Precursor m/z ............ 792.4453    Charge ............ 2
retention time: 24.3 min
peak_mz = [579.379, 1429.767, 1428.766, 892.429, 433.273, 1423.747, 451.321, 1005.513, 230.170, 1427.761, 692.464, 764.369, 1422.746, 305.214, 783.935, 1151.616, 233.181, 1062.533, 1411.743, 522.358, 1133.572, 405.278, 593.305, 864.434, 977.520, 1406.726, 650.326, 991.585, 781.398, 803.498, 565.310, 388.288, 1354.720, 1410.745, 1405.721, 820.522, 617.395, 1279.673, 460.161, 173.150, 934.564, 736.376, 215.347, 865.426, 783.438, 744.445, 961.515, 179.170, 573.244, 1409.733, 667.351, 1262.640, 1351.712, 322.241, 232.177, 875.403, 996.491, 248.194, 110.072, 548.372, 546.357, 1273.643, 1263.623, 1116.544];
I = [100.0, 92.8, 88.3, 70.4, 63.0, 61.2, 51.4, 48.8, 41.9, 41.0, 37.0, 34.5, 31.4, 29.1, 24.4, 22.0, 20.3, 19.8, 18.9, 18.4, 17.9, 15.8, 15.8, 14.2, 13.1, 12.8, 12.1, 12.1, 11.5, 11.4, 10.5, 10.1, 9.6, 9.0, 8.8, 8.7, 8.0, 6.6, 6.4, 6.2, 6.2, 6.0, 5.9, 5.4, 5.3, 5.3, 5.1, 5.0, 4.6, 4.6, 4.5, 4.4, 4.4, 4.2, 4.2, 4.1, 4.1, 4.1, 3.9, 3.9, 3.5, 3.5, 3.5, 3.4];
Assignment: (tmtpro)-QC(cam)GNQIGAK(tmtpro) (prob. 99%)
Modifications: a TMTpro tag on the N-terminus, carbamidomethylation on C2 and a TMTpro tag on K9
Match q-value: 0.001
Observed mass: 1582.876 Da
Peptide ends: one end was not made by the enzyme
Residues the ladder does not order: none
Labelled peaks: 451.32: y1, 522.36: y2, 579.38: y3, 692.46: y4, 820.52: y5, 934.56: y6, 991.59: y7, 1151.62: y8, 433.27: b1, 593.31: b2, 650.33: b3, 764.37: b4, 892.43: b5, 1005.51: b6, 1062.53: b7, 1133.57: b8, 803.50: y5-NH3, 875.40: b5-NH3, 1116.54: b8-NH3, 405.28: a1, 565.31: a2, 736.38: a4, 864.43: a5, 977.52: a6, 783.44: precursor-H2O++, 783.94: precursor-NH3++, 460.16: internal C(cam)GNQ, 305.21: cleaved tag

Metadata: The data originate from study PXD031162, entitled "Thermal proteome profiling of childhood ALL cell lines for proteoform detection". The sample was prepared from Homo sapiens. Recorded for this sample: material: cells; health: childhood B cell precursor acute lymphoblastic leukemia; extract: soluble protein after heat treatment; fraction: 57. Cleaved with trypsin. Fragmentation by HCD; spectra measured on Q Exactive HF.